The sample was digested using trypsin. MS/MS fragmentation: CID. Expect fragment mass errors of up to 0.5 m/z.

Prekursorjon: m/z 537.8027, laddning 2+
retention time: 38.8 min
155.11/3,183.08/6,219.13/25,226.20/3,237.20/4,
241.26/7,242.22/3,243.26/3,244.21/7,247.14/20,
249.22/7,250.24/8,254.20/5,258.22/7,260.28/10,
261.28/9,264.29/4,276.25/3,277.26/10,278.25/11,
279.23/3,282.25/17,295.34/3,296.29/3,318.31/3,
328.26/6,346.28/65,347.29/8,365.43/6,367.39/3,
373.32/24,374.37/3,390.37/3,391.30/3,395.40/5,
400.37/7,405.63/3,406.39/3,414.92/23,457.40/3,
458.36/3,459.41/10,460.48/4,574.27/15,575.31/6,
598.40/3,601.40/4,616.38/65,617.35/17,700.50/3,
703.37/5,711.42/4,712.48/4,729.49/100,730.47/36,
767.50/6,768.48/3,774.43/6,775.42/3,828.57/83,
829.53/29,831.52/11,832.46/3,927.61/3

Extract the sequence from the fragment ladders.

The neutral mass calculated from the precursor m/z 537.8027 and charge 2+ is 1073.591 Da.

For the y series, read from the C-terminus and start from water plus a proton (19.018):
y2 244.21: +225.19 = maybe K/Q + P; order not shown
y3 400.37: +156.16 = R
y5 616.38: +216.01 = maybe D + T, or E + S; order not shown
y6 729.49: +113.11 = L/I
y7 828.57: +99.08 = V
y8 927.61: +99.04 = V
Final y -> MH+: 146.99 = a gap consistent with F, or M(+15.99)

b ions, from the N-terminus, starting at a proton (1.007):
b2 247.14: +246.13 = maybe D + M, or F + V, or M(+15.99) + V; order not shown
b3 346.28: +99.14 = V
b4 459.41: +113.13 = L/I
b5 574.27: +114.86 = D
b7 831.52: +257.25 = maybe A + W, or C(+57.02) + P, or E + K/Q, or R + T; order not shown
From the end of the b ladder to the whole peptide (MH+, less water): 225.07 = maybe K/Q + P; order not shown

Across the two ladders, b 574.27 to the complement of y 400.37: 100.97 = T

Result: <gap 146.99>VVLDTR<gap 225.19>, incomplete where a mass is shown. Any L could be I.

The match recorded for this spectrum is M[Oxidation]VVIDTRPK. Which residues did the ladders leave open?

The gap of 146.99 is M[Oxidation], calculated 147.035.
The gap of 225.19 is PK, calculated 225.148.
Whole peptide: calculated 1073.590 Da, measured 1073.591.

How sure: 99%
Ion assignments:
219.13  a2
226.20  y2-H2O
244.21  y2
247.14  b2
318.31  a3
328.26  b3-H2O
346.28  b3
400.37  y3
414.92  y7 2+
459.41  b4
460.48  b4 13C
574.27  b5
575.31  b5 13C
598.40  y5-H2O
616.38  y5
617.35  y5 13C
711.42  y6-H2O
729.49  y6
730.47  y6 13C
828.57  y7
829.53  y7 13C
831.52  b7
832.46  b7 13C
927.61  y8